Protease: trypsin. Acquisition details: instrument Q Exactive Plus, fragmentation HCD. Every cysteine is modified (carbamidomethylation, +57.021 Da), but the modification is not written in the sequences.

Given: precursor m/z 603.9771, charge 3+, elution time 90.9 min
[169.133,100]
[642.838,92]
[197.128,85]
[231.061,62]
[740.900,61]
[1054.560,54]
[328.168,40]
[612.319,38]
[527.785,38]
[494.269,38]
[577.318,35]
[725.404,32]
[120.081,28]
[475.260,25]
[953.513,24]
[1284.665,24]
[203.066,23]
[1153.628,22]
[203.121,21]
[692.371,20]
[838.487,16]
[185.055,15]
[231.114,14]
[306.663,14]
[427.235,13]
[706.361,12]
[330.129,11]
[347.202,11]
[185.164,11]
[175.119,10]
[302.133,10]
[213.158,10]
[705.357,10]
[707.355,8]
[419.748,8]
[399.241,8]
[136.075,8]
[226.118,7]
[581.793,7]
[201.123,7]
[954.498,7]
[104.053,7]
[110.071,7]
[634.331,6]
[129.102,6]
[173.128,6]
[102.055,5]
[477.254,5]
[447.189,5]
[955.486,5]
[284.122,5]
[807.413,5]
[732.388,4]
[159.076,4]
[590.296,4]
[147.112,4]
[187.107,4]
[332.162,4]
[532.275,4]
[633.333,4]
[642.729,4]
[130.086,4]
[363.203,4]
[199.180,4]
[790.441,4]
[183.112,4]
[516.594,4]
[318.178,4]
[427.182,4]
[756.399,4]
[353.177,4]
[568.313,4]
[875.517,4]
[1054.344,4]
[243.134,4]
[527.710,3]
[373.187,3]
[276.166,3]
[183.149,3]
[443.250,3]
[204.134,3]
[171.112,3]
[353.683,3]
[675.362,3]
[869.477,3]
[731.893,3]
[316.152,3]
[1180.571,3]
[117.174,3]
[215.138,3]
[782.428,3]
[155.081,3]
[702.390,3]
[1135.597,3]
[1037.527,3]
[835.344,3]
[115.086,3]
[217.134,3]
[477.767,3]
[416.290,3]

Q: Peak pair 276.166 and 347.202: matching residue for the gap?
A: Observed difference: 71.036. Matching residue: alanine (A). Residue mass: 71.037.

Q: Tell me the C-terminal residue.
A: Arginine, written R.

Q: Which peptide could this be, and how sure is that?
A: DDVPVMVTDILHQATR
Conf.: 99%

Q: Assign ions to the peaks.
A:
* 175.119 = y1
* 276.166 = y2
* 347.202 = y3
* 475.260 = y4
* 612.319 = y5
* 306.663 = y5++
* 725.404 = y6
* 363.203 = y6++
* 838.487 = y7
* 419.748 = y7++
* 953.513 = y8
* 1054.560 = y9
* 527.785 = y9++
* 1153.628 = y10
* 577.318 = y10++
* 1284.665 = y11
* 642.838 = y11++
* 692.371 = y12++
* 740.900 = y13++
* 494.269 = y13+++
* 231.061 = b2
* 330.129 = b3
* 427.182 = b4
* 1037.527 = y9-NH3
* 568.313 = y10-H2O++
* 634.331 = y11-NH3++
* 731.893 = y13-H2O++
* 732.388 = y13-NH3++
* 203.066 = a2
* 302.133 = a3
* 169.133 = internal VP-CO
* 173.128 = internal VT-CO
* 183.112 = internal VT-H2O
* 197.128 = internal VP
* 201.123 = internal VT
* 203.121 = internal VM-CO
* 231.114 = internal VM
* 328.168 = internal PVM
* 332.162 = internal MVT
* 427.235 = internal VPVM
* 443.250 = internal TDIL
* 447.189 = internal MVTD
* 104.053 = immonium M
* 110.071 = immonium H